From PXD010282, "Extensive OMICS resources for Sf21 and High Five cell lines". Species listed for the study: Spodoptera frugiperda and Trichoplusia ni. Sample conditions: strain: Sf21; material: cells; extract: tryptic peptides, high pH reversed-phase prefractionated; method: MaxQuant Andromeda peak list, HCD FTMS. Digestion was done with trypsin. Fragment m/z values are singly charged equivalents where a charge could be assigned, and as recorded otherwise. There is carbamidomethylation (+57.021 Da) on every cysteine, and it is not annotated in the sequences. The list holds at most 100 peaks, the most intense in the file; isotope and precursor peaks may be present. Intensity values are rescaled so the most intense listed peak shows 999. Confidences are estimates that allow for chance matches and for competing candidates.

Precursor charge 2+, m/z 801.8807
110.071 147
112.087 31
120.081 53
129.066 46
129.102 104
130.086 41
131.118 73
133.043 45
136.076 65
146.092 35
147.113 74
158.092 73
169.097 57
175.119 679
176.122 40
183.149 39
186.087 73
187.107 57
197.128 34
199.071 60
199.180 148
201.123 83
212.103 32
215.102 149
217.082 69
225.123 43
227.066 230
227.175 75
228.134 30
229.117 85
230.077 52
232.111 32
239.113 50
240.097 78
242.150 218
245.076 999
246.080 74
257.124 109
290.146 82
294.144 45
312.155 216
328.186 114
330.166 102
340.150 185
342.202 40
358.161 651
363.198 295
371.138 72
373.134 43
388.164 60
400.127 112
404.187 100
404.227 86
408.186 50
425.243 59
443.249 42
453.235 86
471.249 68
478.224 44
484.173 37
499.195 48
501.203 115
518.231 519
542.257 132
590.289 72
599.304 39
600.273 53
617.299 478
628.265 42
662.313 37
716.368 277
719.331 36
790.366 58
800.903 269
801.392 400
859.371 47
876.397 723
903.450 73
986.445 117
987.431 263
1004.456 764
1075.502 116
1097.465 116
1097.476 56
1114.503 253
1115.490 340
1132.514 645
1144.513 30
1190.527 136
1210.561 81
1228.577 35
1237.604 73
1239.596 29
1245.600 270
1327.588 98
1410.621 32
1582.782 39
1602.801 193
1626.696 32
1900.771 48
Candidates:
1. EDILQQCVVNNDR (99%)
Mods: only the fixed ones | Elemental formula: C64H107N21O25S | Theoretical neutral mass: 1601.7468 Da | Explained intensity: 66% | Bonds covered: 11 of 12 | Precursor neutral mass: 1601.747 Da
Ion assignments:
* 112.09 = immonium R-NH3
* 133.04 = immonium C(cam)
* 158.09 = y1-NH3
* 175.12 = y1
* 176.12 = y1 M+1
* 199.18 = int(IL-CO)
* 201.12 = int(DI-CO)
* 217.08 = a2
* 227.07 = b2-H2O
* 227.18 = int(IL)
* 229.12 = int(DI)
* 230.08 = int(ND)
* 242.15 = int(LQ)
* 245.08 = b2
* 246.08 = b2 M+1
* 257.12 = int(QQ)
* 290.15 = y2
* 330.17 = a3
* 340.15 = b3-H2O
* 342.20 = int(DIL)
* 358.16 = b3
* 388.16 = int(QCV)
* 404.19 = y3
* 443.25 = a4
* 453.24 = b4-H2O
* 471.25 = b4
* 501.20 = y4-NH3
* 518.23 = y4
* 599.30 = b5
* 600.27 = y5-NH3
* 617.30 = y5
* 716.37 = y6
* 859.37 = y7-NH3
* 876.40 = y7
* 987.43 = y8-NH3
* 1004.46 = y8
* 1114.50 = y9-H2O
* 1115.49 = y9-NH3
* 1132.51 = y9
* 1228.58 = y10-NH3
* 1245.60 = y10
* 1410.62 = b12-H2O